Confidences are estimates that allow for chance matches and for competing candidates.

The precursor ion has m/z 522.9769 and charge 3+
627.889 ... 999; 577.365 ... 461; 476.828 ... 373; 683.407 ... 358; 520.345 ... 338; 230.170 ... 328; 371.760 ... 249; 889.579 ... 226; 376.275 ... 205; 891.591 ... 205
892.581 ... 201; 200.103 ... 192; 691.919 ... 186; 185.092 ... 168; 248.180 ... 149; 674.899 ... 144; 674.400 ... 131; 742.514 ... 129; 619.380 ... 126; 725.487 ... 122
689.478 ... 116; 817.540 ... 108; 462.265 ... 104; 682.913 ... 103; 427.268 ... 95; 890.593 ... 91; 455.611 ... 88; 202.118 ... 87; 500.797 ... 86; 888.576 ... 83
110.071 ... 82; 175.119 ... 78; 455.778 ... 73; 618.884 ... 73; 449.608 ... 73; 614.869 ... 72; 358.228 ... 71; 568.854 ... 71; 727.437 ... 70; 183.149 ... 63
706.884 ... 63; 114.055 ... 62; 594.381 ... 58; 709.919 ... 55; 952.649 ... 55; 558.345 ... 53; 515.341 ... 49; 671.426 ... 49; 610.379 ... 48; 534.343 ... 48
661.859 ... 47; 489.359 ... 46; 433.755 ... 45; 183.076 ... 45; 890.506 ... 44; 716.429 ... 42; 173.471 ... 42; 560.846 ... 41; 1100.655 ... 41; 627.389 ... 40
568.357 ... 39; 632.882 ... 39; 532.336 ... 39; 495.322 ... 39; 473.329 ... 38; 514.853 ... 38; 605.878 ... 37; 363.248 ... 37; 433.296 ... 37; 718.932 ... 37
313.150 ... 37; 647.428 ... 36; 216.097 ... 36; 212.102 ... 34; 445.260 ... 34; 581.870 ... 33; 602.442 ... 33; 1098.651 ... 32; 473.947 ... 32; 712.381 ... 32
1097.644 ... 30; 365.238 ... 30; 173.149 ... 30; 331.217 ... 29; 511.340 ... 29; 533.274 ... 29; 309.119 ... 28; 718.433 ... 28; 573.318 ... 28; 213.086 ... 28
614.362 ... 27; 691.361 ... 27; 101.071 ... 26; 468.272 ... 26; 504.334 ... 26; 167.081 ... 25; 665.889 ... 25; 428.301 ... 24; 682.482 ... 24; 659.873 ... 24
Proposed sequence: [+42.0106]-AAQTNSPIPLK[+229.1629]R
Certainty: confident, 99%
PTMs: acetylation on the N-terminus and a TMT 6/10/11-plex tag on K11
Molecular formula: C66[13C]4H120N19[15N]O20
Calculated monoisotopic mass: 1565.9092 Da
Error: -0.2 ppm
Share of listed intensity explained: 53%
Source protein: Putative dynein light chain protein (CTHT_0045940, G0S9H8)
Organism: Chaetomium thermophilum
Annotated peaks:
101.071 → imm(Q)
114.055 → b1
167.081 → b2-H2O
175.119 → y1
185.092 → b2
200.103 → internal AQ
216.097 → internal TN
230.170 → cleaved tag
313.150 → b3
363.248 → y4-NH3^2
371.760 → y4^2
428.301 → y5^2
476.828 → y6^2
511.340 → y7-H2O^2
520.345 → y7^2
568.357 → y8-H2O^2
568.854 → y8-NH3^2
577.365 → y8^2
618.884 → y9-H2O^2
619.380 → y9-NH3^2
627.889 → y9^2
682.913 → y10-H2O^2
683.407 → y10-NH3^2
691.919 → y10^2
718.433 → y11-H2O^2
718.932 → y11-H2O^2 13C
725.487 → y4-NH3
727.437 → y11^2
742.514 → y4
952.649 → y6

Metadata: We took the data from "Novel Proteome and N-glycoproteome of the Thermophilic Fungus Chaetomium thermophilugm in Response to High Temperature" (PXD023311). Species: Thermochaetoides thermophila. Sample conditions: strain: CGMCC 3.17990; material: mycelium; medium: CCM medium; time: 3 days growth; temperature: 30, 50 and 55 °C mixed in one TMT set; fraction: 3. Proteolytic enzyme: trypsin. Fragmentation: HCD; instrument: Q Exactive Plus.